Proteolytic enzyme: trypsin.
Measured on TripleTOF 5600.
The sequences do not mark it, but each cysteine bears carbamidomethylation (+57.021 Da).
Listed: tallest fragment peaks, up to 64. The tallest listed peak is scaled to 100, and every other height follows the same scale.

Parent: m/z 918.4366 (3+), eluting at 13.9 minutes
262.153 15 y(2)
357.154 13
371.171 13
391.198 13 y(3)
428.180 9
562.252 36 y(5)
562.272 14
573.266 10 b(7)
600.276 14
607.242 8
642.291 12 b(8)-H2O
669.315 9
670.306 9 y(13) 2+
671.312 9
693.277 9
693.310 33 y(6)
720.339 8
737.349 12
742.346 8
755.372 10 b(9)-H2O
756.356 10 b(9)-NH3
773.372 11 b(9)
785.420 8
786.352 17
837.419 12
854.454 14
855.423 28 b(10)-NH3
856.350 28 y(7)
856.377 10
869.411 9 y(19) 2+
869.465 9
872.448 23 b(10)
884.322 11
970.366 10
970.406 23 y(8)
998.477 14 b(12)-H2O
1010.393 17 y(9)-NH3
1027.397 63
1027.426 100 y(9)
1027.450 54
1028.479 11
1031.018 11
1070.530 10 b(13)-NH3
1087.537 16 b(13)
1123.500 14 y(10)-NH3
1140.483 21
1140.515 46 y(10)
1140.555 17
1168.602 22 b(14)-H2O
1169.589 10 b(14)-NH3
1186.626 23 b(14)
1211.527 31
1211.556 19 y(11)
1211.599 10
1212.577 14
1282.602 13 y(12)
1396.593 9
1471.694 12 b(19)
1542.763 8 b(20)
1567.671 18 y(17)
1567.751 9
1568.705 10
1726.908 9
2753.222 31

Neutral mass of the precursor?
2752.288 Da, the result of (m/z minus 1.00728) times 3.

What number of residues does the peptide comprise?
The peptide is 31 residues long.

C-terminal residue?
R (arginine).

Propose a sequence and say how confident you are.
SVGGNTGSLVGSAVGGGGGAALGNYMGNESR (0.99)

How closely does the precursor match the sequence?
The calculated m/z is 918.4351, so the error is +1.6 ppm.

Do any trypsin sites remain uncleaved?
It has none.